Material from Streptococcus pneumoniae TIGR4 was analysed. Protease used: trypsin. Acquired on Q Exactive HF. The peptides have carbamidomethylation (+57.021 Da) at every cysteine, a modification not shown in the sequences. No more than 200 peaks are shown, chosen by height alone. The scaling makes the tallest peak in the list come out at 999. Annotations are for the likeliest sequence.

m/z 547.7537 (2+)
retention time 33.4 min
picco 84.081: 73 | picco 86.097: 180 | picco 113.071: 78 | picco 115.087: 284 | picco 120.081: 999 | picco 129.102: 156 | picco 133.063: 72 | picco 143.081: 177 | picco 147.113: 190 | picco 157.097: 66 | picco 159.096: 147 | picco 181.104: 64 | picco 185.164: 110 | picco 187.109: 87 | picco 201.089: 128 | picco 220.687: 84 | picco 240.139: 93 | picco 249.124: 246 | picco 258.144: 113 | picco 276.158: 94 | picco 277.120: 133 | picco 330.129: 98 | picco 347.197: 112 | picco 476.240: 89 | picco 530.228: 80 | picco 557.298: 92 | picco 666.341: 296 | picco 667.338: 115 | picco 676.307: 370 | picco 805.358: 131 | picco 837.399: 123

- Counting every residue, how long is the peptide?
  Peptide length = 10 residues.

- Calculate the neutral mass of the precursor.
  First m/z − 1.00728, then × 2: 1093.493 Da.

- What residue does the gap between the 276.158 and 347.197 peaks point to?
  Here the gap is 71.039, a match for alanine (A) with its residue mass of 71.037.

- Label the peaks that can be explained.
  F immonium at 120.081 | y6 at 676.307 | a2 at 115.087 | FE-CO internal at 249.124 | y1 at 147.113 | b2 at 143.081 | y1-H2O at 129.102 | FE internal at 277.120 | y7 at 805.358 | EA internal at 201.089 | y2-H2O at 258.144 | y3 at 347.197 | EAE internal at 330.129 | y2 at 276.158 | y4 at 476.240 | K-NH3 immonium at 84.081

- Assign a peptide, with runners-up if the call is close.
  AAFEAEEAEK
Chance of being right: 0.99

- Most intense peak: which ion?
  The ion observed at m/z 120.081 is F immonium. It represents the immonium ion of phenylalanine.

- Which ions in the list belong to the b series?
  b2.

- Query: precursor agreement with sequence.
  The computed m/z is 547.7537; the error is therefore +0.1 ppm.